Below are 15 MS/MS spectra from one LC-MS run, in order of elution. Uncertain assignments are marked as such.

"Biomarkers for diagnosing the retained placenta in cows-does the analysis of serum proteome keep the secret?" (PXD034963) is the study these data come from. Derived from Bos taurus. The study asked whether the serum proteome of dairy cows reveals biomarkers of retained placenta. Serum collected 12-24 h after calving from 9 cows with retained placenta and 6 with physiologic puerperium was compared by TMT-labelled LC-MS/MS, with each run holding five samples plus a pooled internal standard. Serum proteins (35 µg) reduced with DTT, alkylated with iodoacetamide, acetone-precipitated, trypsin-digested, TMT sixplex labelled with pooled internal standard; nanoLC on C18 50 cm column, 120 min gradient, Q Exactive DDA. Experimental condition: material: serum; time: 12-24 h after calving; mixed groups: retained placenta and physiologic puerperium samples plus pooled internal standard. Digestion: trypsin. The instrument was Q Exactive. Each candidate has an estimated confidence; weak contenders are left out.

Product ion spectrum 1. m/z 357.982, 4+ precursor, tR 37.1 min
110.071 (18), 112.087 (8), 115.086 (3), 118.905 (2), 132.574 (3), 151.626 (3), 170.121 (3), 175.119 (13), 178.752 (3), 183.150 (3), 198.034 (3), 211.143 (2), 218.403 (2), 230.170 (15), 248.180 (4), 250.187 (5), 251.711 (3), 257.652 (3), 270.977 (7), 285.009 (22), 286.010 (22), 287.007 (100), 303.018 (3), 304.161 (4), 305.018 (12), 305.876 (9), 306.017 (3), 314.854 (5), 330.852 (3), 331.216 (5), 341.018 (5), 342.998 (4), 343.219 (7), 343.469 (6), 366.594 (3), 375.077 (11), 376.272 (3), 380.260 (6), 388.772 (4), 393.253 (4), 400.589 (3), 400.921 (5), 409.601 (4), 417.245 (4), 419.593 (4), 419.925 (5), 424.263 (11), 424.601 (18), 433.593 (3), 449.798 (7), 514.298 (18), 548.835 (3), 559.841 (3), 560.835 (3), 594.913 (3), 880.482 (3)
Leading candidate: [TMT6plex]-TAK[TMT6plex]RPLER [high]
Peak labels:
y1: 175.119
y2: 304.161
y3: 417.245
y4: 514.298
y4 2+: 257.652
y6 3+: 343.219
b1: 331.216
b3 2+: 380.260
b4 3+: 305.876
b4-NH3 2+: 449.798
imm(R-NH3): 112.087
intact tag: 230.170

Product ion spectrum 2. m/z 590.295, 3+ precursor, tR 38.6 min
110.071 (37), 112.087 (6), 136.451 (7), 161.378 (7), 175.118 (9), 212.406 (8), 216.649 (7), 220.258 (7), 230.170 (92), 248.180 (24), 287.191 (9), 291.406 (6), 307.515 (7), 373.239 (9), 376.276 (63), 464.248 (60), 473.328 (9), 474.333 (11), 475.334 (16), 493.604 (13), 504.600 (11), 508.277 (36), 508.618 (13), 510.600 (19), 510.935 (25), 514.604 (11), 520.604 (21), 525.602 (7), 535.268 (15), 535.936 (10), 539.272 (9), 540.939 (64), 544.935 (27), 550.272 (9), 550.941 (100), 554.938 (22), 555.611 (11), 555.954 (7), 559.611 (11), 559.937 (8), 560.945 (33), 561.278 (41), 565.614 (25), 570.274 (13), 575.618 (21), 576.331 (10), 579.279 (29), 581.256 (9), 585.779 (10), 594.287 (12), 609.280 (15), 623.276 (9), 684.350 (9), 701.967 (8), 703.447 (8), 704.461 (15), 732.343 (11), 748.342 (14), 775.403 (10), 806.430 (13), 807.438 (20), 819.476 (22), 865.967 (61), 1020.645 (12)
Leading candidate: no confident match

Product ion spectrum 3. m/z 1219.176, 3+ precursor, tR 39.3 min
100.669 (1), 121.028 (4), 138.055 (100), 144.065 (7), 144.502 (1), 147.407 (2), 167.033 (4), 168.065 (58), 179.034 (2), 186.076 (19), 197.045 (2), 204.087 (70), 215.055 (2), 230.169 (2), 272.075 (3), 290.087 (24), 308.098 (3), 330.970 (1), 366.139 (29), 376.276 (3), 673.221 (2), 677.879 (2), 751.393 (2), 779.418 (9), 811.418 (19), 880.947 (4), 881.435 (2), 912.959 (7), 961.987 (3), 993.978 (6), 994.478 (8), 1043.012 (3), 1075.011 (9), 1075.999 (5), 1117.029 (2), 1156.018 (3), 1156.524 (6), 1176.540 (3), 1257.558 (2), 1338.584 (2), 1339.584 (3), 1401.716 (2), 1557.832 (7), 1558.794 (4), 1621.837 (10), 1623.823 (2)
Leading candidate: unidentified

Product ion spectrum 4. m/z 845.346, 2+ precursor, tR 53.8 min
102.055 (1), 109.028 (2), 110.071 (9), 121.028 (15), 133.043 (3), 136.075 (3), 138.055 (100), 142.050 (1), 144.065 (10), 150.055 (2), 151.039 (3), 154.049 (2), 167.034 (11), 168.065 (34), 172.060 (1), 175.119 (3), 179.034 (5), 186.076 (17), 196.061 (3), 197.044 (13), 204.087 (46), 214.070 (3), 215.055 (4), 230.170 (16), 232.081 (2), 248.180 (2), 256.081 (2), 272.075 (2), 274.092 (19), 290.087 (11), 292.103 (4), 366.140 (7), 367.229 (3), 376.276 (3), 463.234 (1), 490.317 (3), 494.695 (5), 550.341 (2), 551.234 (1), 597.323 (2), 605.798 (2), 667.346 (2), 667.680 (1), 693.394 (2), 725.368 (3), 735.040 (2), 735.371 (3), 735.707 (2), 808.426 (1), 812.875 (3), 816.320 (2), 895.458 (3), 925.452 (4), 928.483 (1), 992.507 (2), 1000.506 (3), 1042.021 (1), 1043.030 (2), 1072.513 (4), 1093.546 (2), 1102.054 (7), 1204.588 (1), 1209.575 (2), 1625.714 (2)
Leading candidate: no peptide assigned

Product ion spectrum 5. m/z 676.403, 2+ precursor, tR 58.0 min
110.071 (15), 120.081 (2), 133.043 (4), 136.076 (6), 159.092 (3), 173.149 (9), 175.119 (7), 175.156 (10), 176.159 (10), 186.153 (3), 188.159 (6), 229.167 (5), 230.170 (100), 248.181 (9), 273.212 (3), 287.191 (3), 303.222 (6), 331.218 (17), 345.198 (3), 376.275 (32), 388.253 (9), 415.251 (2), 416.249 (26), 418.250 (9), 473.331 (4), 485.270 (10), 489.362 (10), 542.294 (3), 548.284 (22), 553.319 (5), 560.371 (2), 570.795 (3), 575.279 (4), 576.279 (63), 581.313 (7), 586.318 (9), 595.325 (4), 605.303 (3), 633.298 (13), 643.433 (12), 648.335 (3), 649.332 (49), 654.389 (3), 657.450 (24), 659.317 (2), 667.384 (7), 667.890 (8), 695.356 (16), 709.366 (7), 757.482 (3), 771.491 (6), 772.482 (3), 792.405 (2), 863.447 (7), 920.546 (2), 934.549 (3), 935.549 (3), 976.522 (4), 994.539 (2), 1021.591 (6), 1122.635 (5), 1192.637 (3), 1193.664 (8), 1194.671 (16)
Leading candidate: [TMT6plex]-TTYNPGLK[TMT6plex] [high]
Peak labels:
y1: 376.275
y2: 489.362
y4: 643.433
y5: 757.482
y6: 920.546
y7: 1021.591
b1: 331.218
b3: 595.325
b4: 709.366
b6: 863.447
b7: 976.522
a1: 303.222
p-NH3 2+: 667.890
imm(Y): 136.076
intact tag: 230.170

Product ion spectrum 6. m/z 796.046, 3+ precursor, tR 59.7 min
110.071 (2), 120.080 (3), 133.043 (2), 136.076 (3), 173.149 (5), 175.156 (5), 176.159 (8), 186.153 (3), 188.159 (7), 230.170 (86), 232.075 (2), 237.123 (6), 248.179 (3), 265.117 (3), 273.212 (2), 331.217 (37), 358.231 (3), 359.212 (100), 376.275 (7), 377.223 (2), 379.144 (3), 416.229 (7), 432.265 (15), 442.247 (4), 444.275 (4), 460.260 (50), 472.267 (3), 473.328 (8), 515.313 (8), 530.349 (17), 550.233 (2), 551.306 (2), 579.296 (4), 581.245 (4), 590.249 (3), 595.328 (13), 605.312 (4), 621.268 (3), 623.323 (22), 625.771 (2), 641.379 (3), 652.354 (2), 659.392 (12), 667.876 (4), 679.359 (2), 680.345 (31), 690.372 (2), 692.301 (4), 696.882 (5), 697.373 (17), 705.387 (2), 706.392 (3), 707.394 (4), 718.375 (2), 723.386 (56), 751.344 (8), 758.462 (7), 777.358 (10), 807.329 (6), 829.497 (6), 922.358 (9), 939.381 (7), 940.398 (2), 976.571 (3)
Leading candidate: no reliable match

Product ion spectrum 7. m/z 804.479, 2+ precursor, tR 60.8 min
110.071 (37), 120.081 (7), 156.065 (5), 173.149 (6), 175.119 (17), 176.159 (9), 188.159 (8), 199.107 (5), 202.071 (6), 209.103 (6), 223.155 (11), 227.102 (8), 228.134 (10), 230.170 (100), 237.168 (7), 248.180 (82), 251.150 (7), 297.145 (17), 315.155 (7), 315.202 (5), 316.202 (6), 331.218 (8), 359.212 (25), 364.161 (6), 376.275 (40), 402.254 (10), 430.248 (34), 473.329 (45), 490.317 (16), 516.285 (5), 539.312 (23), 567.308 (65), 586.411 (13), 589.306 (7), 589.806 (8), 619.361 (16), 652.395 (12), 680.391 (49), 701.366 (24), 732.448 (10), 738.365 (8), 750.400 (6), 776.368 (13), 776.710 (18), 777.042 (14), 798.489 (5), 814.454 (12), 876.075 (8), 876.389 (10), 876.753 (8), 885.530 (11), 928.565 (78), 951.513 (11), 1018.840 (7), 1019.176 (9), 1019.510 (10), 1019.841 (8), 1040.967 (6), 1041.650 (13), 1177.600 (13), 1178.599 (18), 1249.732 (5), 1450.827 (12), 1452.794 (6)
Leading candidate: [TMT6plex]-EAHLPVIENK[TMT6plex] [high]
Peak labels:
y1: 376.275
y2: 490.317
y3: 619.361
y4: 732.448
y6: 928.565
y7: 1041.650
b1: 359.212
b2: 430.248
b3: 567.308
b4: 680.391
a1: 331.218
a2: 402.254
a3: 539.312
a4: 652.395
imm(H): 110.071
intact tag: 230.170

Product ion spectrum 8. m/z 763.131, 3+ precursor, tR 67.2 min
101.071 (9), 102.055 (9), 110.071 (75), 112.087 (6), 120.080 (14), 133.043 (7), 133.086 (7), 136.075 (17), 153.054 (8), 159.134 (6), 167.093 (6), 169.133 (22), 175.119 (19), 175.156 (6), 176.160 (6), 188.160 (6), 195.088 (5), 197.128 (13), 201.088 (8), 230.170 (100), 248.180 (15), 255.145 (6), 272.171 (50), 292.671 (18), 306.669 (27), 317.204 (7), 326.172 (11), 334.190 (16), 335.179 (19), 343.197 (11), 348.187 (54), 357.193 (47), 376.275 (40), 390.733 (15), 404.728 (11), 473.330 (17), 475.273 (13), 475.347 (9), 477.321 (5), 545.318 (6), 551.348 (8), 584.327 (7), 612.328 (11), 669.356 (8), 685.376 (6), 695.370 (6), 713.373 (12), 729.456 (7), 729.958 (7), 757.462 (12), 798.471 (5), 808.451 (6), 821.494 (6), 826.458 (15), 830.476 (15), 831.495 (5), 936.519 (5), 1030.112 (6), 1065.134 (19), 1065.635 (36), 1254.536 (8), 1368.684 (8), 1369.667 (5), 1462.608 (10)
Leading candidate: [TMT6plex]-K[TMT6plex]LLQC[Carbamidomethyl]LSRPEEVK[TMT6plex] [fairly high]
Peak labels:
y1: 376.275
y2: 475.347
y5: 830.476
b5 2+: 551.348
b8 2+: 729.456
p-NH3 3+: 757.462
imm(Q): 101.071
imm(E): 102.055
imm(R-NH3): 112.087
imm(C(cam)): 133.043
intact tag: 230.170
b8 2+ isotope: 729.958

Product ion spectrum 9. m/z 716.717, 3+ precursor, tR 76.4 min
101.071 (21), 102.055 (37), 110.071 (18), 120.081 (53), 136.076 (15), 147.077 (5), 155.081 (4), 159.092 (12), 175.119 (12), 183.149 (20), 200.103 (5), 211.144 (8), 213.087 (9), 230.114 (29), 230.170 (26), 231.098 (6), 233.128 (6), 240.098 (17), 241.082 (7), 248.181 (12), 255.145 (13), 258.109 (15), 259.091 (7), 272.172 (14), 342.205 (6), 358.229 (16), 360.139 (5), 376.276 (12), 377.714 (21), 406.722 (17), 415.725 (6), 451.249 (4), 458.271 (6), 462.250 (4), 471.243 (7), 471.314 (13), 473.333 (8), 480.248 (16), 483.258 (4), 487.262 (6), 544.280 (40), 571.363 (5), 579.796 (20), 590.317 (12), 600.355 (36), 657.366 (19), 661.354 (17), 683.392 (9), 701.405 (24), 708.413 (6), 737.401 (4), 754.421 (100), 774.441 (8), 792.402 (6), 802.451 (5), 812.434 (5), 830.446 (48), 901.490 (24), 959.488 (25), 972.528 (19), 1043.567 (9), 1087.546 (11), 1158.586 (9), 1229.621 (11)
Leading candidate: no reliable match

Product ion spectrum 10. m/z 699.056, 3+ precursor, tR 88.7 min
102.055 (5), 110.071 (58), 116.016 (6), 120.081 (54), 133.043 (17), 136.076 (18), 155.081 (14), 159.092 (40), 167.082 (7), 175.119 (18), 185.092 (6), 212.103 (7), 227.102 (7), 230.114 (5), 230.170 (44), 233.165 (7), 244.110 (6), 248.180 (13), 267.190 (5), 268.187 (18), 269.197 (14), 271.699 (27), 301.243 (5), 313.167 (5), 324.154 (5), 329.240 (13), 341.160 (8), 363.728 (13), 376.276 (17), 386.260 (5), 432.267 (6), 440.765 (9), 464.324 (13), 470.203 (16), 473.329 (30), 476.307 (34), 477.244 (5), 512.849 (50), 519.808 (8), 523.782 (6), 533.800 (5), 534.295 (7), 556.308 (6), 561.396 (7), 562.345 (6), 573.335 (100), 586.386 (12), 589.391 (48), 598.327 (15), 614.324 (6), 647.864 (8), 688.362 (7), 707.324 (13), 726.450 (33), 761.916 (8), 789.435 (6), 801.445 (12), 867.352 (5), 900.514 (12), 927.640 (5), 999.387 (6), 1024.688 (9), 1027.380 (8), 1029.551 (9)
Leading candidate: [TMT6plex]-VFIHPGWEVLDPSITR [high]
Peak labels:
y1: 175.119
y5: 573.335
y6: 688.362
y7: 801.445
y8: 900.514
y9: 1029.551
b1: 329.240
b2: 476.307
b3: 589.391
b4: 726.450
b4 2+: 363.728
b6 2+: 440.765
b7 2+: 533.800
b8 2+: 598.327
b9 2+: 647.864
b11 2+: 761.916
y5-NH3: 556.308
a1: 301.243
a3: 561.396
internal-PG: 155.081
internal-PS-H2O: 167.082
internal-PS: 185.092
internal-GW: 244.110
internal-PGW: 341.160
internal-PGWE: 470.203
imm(E): 102.055
imm(H): 110.071
imm(F): 120.081
imm(W): 159.092
intact tag: 230.170

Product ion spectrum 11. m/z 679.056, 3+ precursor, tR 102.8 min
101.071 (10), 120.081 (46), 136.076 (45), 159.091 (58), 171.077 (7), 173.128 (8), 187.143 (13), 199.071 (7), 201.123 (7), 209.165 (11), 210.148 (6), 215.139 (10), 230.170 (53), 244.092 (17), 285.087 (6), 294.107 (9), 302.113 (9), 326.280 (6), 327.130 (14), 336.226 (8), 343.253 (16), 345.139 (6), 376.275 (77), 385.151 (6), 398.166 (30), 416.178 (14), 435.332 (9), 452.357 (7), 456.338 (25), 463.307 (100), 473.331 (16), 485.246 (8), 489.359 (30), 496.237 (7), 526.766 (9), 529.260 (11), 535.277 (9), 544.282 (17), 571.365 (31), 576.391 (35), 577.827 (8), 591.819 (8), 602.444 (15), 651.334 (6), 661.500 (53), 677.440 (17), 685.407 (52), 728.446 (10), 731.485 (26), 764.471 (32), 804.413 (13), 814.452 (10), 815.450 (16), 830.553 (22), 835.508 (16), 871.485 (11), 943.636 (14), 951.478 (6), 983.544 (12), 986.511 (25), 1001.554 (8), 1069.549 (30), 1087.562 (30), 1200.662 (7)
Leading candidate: [TMT6plex]-LLDNWDTLASTLSK[TMT6plex] [high]
Peak labels:
y1: 376.275
y2: 463.307
y3: 576.391
y4: 677.440
y5: 764.471
y6: 835.508
b1: 343.253
b2: 456.338
b3: 571.365
b4: 685.407
b5: 871.485
b6: 986.511
b7: 1087.562
b7-H2O: 1069.549
internal-LS-CO: 173.128
internal-TL-CO: 187.143
internal-LS: 201.123
internal-TL: 215.139
internal-WD: 302.113
imm(W): 159.091
intact tag: 230.170

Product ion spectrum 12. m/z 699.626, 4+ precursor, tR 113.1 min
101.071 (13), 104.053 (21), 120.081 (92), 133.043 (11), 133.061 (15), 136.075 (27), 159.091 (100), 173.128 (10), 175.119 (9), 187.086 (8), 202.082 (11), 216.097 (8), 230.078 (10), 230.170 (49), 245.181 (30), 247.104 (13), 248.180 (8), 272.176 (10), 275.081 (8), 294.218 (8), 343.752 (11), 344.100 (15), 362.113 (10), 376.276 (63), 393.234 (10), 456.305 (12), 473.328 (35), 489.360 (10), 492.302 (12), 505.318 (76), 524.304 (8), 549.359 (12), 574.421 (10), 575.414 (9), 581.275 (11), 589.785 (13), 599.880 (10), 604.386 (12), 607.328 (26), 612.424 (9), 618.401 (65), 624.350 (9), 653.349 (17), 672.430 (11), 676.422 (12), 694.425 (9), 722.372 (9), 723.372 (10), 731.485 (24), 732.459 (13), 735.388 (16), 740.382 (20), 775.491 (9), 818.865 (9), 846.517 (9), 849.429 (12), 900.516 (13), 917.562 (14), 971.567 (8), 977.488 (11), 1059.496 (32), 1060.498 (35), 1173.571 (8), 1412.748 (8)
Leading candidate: [TMT6plex]-YVDQNQNSIC[Carbamidomethyl]NSLLWLIEK[TMT6plex] [low]; else [TMT6plex]-YVDQNQNSIC[Carbamidomethyl]NSLLWLLEK[TMT6plex] [low]
Peak labels (best match):
y1: 376.276
y2: 505.318
y3: 618.401
y4: 731.485
y5: 917.562
b1: 393.234
b2: 492.302
b3: 607.328
b4: 735.388
b5: 849.429
b6: 977.488
internal-C[Carbamidomethyl]NS-H2O: 344.100
internal-C[Carbamidomethyl]NS: 362.113
imm(Q): 101.071
imm(C(cam)): 133.043
imm(Y): 136.075
imm(W): 159.091
intact tag: 230.170

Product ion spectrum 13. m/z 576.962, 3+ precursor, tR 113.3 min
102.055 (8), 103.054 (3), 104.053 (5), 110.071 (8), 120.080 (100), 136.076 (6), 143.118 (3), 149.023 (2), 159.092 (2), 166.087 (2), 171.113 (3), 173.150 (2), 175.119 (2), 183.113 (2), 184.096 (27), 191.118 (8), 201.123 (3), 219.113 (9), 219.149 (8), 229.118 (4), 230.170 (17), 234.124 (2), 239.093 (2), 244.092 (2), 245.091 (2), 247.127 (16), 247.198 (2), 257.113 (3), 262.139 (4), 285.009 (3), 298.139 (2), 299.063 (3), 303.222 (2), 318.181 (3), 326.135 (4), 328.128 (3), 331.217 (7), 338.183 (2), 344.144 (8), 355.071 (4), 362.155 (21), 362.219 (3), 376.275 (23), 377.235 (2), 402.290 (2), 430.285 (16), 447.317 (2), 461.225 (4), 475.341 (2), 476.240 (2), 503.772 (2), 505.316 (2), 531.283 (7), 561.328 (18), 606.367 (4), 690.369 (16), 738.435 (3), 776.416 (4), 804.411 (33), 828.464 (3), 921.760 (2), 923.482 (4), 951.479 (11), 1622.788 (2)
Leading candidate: no reliable match

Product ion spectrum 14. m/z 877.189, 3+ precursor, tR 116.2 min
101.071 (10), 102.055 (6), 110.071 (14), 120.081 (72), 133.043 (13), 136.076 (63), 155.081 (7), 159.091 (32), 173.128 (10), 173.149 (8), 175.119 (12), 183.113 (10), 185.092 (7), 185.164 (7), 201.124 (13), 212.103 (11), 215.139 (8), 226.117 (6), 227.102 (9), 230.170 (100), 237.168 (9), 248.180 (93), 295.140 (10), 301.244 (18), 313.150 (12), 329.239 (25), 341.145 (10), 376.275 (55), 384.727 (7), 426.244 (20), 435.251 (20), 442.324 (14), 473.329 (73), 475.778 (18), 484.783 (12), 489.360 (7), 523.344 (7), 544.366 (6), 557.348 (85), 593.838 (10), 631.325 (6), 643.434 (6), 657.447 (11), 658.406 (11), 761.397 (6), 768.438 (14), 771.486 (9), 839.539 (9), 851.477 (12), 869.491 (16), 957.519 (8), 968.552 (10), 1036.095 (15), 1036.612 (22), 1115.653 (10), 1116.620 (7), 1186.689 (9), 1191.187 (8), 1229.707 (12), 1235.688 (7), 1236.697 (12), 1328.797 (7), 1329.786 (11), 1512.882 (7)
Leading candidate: unknown

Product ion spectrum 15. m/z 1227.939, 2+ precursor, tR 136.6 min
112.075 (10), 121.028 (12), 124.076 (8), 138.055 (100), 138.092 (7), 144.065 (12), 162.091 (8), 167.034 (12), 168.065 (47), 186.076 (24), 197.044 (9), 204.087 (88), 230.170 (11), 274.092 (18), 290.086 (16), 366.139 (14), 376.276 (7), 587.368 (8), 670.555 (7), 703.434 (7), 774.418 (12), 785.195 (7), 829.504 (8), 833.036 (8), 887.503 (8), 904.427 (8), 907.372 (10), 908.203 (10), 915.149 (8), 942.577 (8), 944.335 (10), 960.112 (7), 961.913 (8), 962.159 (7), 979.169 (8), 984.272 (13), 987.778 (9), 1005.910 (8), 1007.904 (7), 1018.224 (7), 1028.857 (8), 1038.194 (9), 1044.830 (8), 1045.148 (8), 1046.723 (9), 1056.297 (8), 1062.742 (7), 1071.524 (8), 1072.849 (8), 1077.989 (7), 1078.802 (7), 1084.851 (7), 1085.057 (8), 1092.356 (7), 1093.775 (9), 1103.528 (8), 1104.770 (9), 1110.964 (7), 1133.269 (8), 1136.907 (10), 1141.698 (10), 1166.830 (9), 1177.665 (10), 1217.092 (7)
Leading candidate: no peptide assigned